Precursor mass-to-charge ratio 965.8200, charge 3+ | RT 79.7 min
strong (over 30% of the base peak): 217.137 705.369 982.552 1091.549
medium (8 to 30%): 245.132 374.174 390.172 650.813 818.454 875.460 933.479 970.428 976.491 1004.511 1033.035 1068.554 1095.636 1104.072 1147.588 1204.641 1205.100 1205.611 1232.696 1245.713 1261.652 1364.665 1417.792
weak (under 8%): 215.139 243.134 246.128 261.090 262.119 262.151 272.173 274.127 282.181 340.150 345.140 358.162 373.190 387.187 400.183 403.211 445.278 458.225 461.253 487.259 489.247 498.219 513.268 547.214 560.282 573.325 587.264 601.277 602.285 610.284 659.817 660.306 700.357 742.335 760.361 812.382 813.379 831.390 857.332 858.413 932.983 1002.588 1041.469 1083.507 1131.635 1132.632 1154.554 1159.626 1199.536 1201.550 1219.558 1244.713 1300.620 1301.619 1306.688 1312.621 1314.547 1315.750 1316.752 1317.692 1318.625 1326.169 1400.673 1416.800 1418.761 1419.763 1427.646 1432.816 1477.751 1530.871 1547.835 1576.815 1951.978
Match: LMELDSAAISDAMDSLHIPAGLAGIMPR
Chance of being right: 99%
Elemental formula: C124H207N33O40S3; Theoretical neutral mass: 2894.4340 Da; Error: +1.4 ppm; Intensity explained: 50%; Backbone bonds with an ion: 18 of 27; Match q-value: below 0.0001; Protein match: Putative 4-hydroxy-4-methyl-2-oxoglutarate aldolase (GPY51_18830, A0A6L9JRR3); Protein positions: 13-40; Protein's organism: Photorhabdus laumondii; Stretches of unproven order: L1-M2, A12-M13, S15-L16, P19-A23, G24-I25, P27-R28
Peak identities:
215.139 → int EL-28
217.137 → a(2)
243.134 → int EL
245.132 → b(2)
261.090 → int ME
272.173 → y(2)
282.181 → int IPA
340.150 → int ELD-18
345.140 → int DSAA
358.162 → int ELD
373.190 → int AGIM
374.174 → b(3)
387.187 → int LDSA
403.211 → y(3)
487.259 → b(4)
573.325 → y(5)
602.285 → b(5)
742.335 → b(7)-18
760.361 → b(7)
813.379 → b(8)-18
831.390 → b(8)
875.460 → y(17)^2+
932.983 → y(18)^2+
976.491 → y(19)^2+
982.552 → y(10)
1033.035 → y(20)^2+
1068.554 → y(21)^2+
1095.636 → y(11)
1104.072 → y(22)^2+
1147.588 → y(23)^2+
1205.100 → y(24)^2+
1205.611 → y(24)^2+ iso1
1232.696 → y(12)
1261.652 → y(25)^2+
1326.169 → y(26)^2+
1432.816 → y(14)
1547.835 → y(15)
1951.978 → y(19)

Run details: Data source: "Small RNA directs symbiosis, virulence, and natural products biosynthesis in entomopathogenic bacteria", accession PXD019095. The sample was prepared from Photorhabdus laumondii. The peptides result from digestion with trypsin. The measurements were made on Q Exactive.